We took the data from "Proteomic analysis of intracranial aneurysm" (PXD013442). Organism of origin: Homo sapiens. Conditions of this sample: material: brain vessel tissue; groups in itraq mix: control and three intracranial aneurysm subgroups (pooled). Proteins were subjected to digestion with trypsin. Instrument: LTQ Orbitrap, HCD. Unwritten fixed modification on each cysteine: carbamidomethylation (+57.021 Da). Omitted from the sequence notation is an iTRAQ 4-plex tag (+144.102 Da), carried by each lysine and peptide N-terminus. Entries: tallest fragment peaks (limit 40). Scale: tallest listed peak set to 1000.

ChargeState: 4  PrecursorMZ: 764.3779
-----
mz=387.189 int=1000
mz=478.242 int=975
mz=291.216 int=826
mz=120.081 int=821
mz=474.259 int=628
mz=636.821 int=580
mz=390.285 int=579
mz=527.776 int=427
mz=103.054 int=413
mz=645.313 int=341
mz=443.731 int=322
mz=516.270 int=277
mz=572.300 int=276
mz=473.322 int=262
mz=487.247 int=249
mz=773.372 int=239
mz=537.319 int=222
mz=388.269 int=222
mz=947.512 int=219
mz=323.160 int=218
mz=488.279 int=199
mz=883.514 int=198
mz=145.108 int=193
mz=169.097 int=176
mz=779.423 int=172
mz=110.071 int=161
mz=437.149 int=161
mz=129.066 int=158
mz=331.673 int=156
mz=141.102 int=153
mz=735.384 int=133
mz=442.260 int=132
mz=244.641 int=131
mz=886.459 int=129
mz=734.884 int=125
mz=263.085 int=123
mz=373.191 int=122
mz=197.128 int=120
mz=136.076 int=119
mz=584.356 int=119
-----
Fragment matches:
387.189  b5++
478.242  b7-H2O++
291.216  y1
120.081  Imm-F
474.259  y7++
636.821  b10++
390.285  y2
527.776  b8-H2O++
645.313  b4
443.731  b6++
516.270  b3
572.300  b9++
473.322  y3-CH4SO
487.247  b7++
773.372  b5
537.319  y3
947.512  y7
323.160  b4++
488.279  a3
883.514  y7-CH4SO
145.108  tag ion
169.097  int(PA)
779.423  y5
110.071  Imm-H
437.149  int(CFE)
141.102  int(PA-CO)
735.384  b12-H2O++ M+1
442.260  y7-CH4SO++
886.459  b6
734.884  b12-H2O++
136.076  Imm-Y
Proposed peptide: AYHEQLSVAEITNACFEPANQM[Oxidation]VK
Confidence: very high, 99%
Lower-ranked matches: none found
Molecular formula: C127[13C]6H208N34[15N]2O42S2 | Explained intensity: 87% | Bond coverage: 12 of 23 | Neutral mass: 3053.482 Da | Residues whose order the peaks leave open: A1-H3, V8-A9, I11-E17, P18-A19, N20-Q21